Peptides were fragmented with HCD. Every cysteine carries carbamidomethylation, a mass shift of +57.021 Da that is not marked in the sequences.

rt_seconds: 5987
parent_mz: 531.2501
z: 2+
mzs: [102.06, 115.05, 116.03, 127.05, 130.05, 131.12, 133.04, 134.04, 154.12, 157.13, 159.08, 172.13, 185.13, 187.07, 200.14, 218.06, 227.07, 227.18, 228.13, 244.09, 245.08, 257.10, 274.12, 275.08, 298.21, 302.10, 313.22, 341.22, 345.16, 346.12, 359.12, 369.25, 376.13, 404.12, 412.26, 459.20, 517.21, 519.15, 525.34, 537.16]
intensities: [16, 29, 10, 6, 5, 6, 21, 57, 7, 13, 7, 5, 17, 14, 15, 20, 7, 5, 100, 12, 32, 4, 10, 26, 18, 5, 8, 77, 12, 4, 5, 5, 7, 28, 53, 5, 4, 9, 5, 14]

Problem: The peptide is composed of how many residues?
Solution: Peptide length = 10 residues.

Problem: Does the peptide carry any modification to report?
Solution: Yes, this peptide has carbamylation on the N-terminus.

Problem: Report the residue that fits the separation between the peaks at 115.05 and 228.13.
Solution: The interval measures 113.08 and matches leucine or isoleucine (L/I), residue mass 113.08.

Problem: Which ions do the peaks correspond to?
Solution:
- 134.04: y1 +D
- 537.16: y5
- 115.05: b1 +[Carbamyl]-A
- 228.13: b2 +L
- 341.22: b3 +L
- 412.26: b4 +A
- 525.34: b5 +L
- 116.03: y1-H2O
- 245.08: y2-H2O
- 302.10: y3-H2O
- 359.12: y4-H2O
- 519.15: y5-H2O
- 200.14: a2
- 313.22: a3
- 157.13: int(LA-CO)
- 159.08: int(GE-CO)
- 185.13: int(LA)
- 187.07: int(GE)
- 218.06: int(CG)
- 227.18: int(LL)
- 244.09: int(GGE)
- 274.12: int(LC)
- 275.08: int(CGG)
- 298.21: int(LLA)
- 345.16: int(ALC)
- 404.12: int(CGGE)
- 102.06: imm E
- 133.04: imm C(cam)

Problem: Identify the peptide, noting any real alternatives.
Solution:
1. [Carbamyl]-ALLALCGGED: 99%